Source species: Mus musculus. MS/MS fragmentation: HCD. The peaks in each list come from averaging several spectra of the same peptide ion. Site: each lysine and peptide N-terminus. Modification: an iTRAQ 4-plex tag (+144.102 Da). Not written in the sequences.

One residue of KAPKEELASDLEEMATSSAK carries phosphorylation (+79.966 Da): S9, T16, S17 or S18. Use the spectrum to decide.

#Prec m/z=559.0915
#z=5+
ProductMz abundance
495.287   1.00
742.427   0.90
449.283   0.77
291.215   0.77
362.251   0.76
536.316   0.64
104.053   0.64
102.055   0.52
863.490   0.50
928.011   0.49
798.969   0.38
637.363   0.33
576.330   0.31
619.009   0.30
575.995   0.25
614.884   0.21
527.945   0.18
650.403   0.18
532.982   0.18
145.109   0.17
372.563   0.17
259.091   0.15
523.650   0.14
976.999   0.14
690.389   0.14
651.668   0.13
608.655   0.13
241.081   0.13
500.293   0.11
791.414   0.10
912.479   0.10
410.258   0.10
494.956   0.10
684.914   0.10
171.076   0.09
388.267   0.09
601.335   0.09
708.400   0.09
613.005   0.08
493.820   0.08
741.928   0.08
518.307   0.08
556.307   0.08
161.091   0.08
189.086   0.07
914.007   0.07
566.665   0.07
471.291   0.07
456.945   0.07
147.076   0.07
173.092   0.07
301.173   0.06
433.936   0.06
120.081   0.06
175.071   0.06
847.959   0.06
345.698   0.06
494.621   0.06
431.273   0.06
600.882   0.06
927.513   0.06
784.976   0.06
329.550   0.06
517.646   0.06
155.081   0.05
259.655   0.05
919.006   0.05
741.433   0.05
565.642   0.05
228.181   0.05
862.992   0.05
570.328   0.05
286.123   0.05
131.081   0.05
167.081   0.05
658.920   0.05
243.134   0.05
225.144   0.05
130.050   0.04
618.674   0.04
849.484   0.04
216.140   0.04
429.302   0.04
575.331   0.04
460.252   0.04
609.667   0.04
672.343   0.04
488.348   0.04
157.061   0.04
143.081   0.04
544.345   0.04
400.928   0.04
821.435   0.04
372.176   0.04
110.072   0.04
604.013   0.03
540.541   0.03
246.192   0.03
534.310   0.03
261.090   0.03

When tested against b10^3+ at 527.945, y5 at 637.363 and b13^2+ at 976.999, the placement at S9 holds and the placement at T16 does not. The ions b10^3+ at 527.945, y4 at 536.316 and y5 at 637.363 fit S9 and not S17. A fit to y3 at 449.283, y4 at 536.316 and y5 at 637.363 is obtained with S9 and not with S18. The site of modification is S9; the peptide is KAPKEELAS(ph)DLEEMATSSAK.

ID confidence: 99%
Identified fragments:
102.06  imm E
104.05  imm M
145.11  tag ion
147.08  int. SS-CO
155.08  int. AT-H2O
157.06  int. SS-H2O
161.09  int. TS-CO
171.08  int. TS-H2O
173.09  int. AT
175.07  int. SS
189.09  int. TS
216.14  y3-H2O^2+
225.14  y3^2+
241.08  int. EE-H2O
243.13  int. EL
259.09  int. EE
259.66  y4-H2O^2+
261.09  int. EM
291.22  y1
329.55  b5^3+
345.70  y6-H2O^2+
362.25  y2
372.18  int. EEL
372.56  b6^3+
410.26  b7^3+
429.30  b4^2+
431.27  y3-H2O
433.94  b8^3+
449.28  y3
488.35  b2
493.82  b5^2+
518.31  y4-H2O
527.95  b10^3+
536.32  y4
565.64  b11^3+
570.33  int. APKE
608.66  b12^3+
614.88  b7^2+
637.36  y5
650.40  b8^2+
651.67  b13^3+
684.91  b9-H3PO4^2+
690.39  y6-H2O
708.40  y6
741.43  int. PKEEL
742.43  b10-H3PO4^2+
791.41  b10^2+
798.97  b11-H3PO4^2+
821.44  y7-H2O
847.96  b11^2+
863.49  b12-H3PO4^2+
912.48  b12^2+
928.01  b13-H3PO4^2+
977.00  b13^2+